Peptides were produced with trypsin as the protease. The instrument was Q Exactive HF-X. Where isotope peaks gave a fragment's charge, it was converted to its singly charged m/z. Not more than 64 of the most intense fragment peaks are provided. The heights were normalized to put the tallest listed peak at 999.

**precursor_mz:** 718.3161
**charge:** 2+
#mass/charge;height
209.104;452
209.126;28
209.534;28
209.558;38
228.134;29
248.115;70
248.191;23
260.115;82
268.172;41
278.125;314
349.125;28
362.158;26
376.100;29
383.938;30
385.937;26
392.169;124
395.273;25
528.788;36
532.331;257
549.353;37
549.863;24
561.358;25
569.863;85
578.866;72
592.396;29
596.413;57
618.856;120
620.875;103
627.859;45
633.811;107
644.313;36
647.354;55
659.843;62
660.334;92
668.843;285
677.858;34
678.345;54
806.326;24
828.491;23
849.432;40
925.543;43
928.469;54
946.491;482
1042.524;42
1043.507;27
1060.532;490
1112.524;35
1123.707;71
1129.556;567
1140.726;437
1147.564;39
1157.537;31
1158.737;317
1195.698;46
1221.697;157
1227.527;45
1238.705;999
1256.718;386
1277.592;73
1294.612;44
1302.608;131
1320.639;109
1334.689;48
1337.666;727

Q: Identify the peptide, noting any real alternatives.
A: AHS[+79.9663]NPMADHTLR[+6.0201]
Confidence in the match: 99%

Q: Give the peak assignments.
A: b(2) at 209.10, b(3)-H3PO4 at 278.13, b(3) at 376.10, b(4)-H3PO4 at 392.17, y(3) at 395.27, y(4) at 532.33, y(11)-H3PO4²⁺ at 633.81, y(5) at 647.35, b(8)-H3PO4 at 806.33, y(7) at 849.43, y(8)-H2O at 928.47, y(8) at 946.49, y(9)-H2O at 1042.52, y(9)-NH3 at 1043.51, y(9) at 1060.53, y(10)-H3PO4 at 1129.56, b(11)-H3PO4 at 1157.54, y(10) at 1227.53